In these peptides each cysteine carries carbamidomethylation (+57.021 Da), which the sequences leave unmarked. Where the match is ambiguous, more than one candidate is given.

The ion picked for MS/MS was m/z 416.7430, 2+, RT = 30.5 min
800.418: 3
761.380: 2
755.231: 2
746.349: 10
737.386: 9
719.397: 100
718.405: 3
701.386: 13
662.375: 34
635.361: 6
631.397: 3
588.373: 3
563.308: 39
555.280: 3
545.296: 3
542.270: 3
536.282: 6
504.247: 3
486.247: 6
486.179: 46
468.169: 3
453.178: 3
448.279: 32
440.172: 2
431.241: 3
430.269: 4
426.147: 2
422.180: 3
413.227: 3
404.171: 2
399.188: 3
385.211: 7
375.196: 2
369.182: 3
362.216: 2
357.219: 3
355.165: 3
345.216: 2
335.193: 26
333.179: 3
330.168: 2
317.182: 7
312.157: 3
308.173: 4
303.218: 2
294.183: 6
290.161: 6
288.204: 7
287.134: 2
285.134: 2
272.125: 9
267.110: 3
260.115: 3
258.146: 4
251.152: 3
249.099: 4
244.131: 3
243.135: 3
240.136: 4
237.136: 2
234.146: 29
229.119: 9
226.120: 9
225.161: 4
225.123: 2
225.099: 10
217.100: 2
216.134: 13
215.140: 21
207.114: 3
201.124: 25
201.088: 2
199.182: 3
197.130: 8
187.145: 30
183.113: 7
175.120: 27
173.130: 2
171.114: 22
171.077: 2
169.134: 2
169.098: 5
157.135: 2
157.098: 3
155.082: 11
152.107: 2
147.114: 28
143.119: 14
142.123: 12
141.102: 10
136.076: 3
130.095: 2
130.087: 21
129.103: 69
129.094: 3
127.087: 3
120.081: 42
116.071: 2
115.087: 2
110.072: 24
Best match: LGVDLTSK, near certain, 99%
Modified residues: none
Formula: C36H65N9O13
Calculated monoisotopic mass: 831.4702 Da
Mass error: +1.5 ppm
Backbone bonds with an ion: 7 of 7
Taxon: Homo sapiens
Measured neutral mass: 831.471 Da
What each peak is: 147.11 y1 | 234.15 y2 | 335.19 y3 | 448.28 y4 | 563.31 y5 | 662.38 y6 | 719.40 y7 | 171.11 b2 | 385.21 b4 | 129.10 y1-H2O | 130.09 y1-NH3 | 216.13 y2-H2O | 317.18 y3-H2O | 430.27 y4-H2O | 545.30 y5-H2O | 701.39 y7-H2O | 143.12 a2 | 157.10 internal GV | 187.15 internal LT-CO | 197.13 internal LT-H2O | 201.12 internal DL-CO | 215.14 internal LT | 229.12 internal DL | 272.13 internal GVD | 312.16 internal DLT-H2O | 330.17 internal DLT

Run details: Taxonomy: Homo sapiens. Precursor fragmentation: HCD.